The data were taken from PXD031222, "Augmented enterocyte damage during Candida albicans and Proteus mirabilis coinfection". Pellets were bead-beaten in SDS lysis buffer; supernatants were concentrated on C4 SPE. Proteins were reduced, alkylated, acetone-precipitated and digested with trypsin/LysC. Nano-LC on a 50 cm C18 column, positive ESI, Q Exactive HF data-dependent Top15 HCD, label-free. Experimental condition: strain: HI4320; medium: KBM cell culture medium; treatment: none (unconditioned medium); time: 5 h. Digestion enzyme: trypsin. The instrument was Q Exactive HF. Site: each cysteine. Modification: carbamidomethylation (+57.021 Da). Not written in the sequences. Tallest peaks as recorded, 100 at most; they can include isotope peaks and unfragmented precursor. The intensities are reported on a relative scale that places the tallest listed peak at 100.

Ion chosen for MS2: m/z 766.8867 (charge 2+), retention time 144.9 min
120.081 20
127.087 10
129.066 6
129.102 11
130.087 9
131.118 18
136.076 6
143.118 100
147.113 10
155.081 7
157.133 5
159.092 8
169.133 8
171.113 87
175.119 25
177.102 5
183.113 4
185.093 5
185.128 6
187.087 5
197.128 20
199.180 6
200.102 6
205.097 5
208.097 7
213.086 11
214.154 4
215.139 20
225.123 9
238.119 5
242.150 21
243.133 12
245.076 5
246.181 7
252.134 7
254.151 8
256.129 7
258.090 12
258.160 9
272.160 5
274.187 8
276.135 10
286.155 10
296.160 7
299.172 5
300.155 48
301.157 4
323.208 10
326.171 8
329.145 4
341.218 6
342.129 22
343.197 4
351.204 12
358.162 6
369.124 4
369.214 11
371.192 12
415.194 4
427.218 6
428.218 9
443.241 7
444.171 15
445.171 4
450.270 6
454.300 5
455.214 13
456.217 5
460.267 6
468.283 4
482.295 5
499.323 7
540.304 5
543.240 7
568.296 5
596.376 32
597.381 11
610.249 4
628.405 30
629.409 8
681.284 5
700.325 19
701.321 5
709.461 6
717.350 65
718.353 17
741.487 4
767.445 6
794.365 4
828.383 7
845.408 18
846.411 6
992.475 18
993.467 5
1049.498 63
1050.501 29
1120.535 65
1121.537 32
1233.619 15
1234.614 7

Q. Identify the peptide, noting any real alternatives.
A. GLEIAGFQPCWVR (0.99)

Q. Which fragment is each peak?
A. a2 143.118, b2 171.113, y5 717.350, y9 1120.535, y8 1049.498, b3 300.155, y9 iso1 1121.537, y8 iso1 1050.501, y1 175.119, IAG internal 242.150, immonium F 120.081, LE-CO internal 215.139, y5-NH3 700.325, y6 845.408, y7 992.475, y5 iso1 718.353, y10 1233.619, PCW internal 444.171, EIAG internal 371.192, PC internal 258.090, LE internal 243.133, FQ internal 276.135, WV internal 286.155, LE-H2O internal 225.123, WV-CO internal 258.160, immonium W 159.092, y2 274.187, y6-NH3 828.383, y3-NH3 443.241, y10 iso1 1234.614, PCWV internal 543.240, IA internal 185.128, y3 460.267, AG internal 129.066, y6 iso1 846.411, GF-CO internal 177.102, a3 272.160, GF internal 205.097, IA-CO internal 157.133, b3 iso1 301.157, PCW internal iso1 445.171